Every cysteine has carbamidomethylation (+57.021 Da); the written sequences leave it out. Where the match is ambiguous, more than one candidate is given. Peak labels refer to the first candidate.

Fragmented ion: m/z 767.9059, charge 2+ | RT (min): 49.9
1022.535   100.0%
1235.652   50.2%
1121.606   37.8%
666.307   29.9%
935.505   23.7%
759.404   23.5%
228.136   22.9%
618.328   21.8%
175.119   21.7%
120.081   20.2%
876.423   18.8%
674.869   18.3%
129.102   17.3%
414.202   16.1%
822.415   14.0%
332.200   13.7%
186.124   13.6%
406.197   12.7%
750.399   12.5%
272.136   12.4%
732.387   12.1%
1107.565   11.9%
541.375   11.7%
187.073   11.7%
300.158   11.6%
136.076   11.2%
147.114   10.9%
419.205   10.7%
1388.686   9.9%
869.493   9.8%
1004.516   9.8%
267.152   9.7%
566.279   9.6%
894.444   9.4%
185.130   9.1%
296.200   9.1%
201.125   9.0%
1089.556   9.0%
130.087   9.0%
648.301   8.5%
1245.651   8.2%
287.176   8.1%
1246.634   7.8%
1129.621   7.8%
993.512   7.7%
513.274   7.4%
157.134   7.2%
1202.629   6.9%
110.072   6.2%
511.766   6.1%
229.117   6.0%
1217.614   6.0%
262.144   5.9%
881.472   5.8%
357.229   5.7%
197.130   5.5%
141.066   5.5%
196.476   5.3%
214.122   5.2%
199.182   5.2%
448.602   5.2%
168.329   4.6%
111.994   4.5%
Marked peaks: y1 147.114, y2 262.144, y4 406.197, y6 666.307, y7 822.415, y8 935.505, y9 1022.535, y9²⁺ 511.766, y10 1121.606, y11 1235.652, y11²⁺ 618.328, y12²⁺ 674.869, y13²⁺ 732.387, b2 187.073, b3 300.158, b4 414.202, b5 513.274, b8 869.493, b10 1129.621, b13 1388.686, y1-H2O 129.102, y1-NH3 130.087, y6-H2O 648.301, y9-H2O 1004.516, int. NV-CO 186.124, int. SL 201.125, int. NV 214.122, int. IN 228.136, int. SLR 357.229, imm Y 136.076
Hits:
* ADINVSLRPYGSDK (99%)
Modifications: none | Chemical formula: C66H107N19O23 | Precursor mass error: +12.1 ppm | Bond coverage: 11 of 13 | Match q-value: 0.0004

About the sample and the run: Digestion of the proteins employed trypsin. Acquisition details: instrument Orbitrap Fusion Lumos, fragmentation HCD.